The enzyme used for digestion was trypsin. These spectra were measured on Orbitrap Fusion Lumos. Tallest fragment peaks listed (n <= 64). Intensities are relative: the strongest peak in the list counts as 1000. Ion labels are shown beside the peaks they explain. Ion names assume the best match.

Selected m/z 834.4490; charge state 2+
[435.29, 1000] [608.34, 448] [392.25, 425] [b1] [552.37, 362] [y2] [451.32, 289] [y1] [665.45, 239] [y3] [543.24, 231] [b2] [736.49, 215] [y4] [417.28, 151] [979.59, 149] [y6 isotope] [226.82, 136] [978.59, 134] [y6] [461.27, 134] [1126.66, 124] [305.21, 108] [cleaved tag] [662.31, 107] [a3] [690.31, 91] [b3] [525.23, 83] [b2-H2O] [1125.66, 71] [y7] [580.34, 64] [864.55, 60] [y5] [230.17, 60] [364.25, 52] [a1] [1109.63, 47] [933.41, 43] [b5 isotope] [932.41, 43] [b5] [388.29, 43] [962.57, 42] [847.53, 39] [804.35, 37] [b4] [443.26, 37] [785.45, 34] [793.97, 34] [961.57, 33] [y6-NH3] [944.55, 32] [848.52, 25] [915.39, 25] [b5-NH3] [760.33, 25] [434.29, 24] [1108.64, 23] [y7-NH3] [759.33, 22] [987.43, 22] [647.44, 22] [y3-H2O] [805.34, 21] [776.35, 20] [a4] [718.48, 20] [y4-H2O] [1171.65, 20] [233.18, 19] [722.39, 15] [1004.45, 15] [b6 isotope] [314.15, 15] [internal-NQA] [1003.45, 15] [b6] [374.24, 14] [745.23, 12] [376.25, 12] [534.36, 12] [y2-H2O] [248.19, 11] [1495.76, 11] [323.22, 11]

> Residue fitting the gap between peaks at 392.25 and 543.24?
The observed gap, 150.99, agrees with the residue mass of cysteine (C) with trioxidation, 150.99.

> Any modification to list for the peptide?
Yes, a TMTpro tag on the N-terminus, trioxidation on C2 and a TMTpro tag on K9.

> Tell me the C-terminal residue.
The residue is lysine (K).

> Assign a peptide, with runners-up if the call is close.
* (tmtpro)-SC(triox)FNQALTK(tmtpro), 90%

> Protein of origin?
Isocitrate dehydrogenase [NADP] (icdA, Q6MH39), residues 194 to 202.

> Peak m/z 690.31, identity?
m/z 690.31 corresponds to b3, i.e. the first 3 residues (SCF), charge 1+.

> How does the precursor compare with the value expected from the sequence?
Referenced to the computed m/z of 834.4496, the error is -0.7 ppm.

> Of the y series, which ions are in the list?
y1, y2, y3, y4, y5, y6 and y7.